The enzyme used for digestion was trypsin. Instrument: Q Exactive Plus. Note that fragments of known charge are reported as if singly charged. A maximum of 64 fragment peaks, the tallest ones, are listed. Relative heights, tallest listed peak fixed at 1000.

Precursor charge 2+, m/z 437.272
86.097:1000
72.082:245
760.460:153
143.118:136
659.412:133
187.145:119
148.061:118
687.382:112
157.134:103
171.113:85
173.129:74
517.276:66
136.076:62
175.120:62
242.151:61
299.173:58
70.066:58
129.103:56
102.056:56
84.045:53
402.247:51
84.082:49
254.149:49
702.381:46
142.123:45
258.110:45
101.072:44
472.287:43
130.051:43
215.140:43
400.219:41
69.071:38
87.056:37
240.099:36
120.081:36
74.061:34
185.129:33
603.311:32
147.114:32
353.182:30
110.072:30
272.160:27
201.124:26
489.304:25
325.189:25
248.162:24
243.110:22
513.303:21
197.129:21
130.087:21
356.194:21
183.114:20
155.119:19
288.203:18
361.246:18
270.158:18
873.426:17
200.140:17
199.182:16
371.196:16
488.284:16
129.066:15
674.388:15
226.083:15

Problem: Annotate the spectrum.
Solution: 147.11 = y1 +K; 248.16 = y2 +T; 361.25 = y3 +I; 489.30 = y4 +Q; 659.41 = y6 +GI; 760.46 = y7 +T; 215.14 = b2 +IT; 272.16 = b3 +G; 513.30 = b5 +IQ; 129.10 = y1-H2O; 130.09 = y1-NH3; 197.13 = b2-H2O; 254.15 = b3-H2O; 187.15 = a2; 143.12 = int GI-CO; 171.11 = int GI; 242.15 = int IQ; 299.17 = int GIQ; 400.22 = int TGIQ; 74.06 = imm T; 84.05 = imm Q-NH3; 84.08 = imm K-NH3; 86.10 = imm L/I; 101.07 = imm Q

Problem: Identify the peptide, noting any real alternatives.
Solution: ITGIQITK
Posterior probability: 99%

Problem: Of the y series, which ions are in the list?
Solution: y1, y2, y3, y4, y6 and y7.

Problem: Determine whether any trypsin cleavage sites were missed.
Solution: No site was missed.

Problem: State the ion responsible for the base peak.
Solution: That's imm L/I at m/z 86.097, in other words the immonium ion of leucine or isoleucine.

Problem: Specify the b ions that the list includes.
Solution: b2, b3 and b5.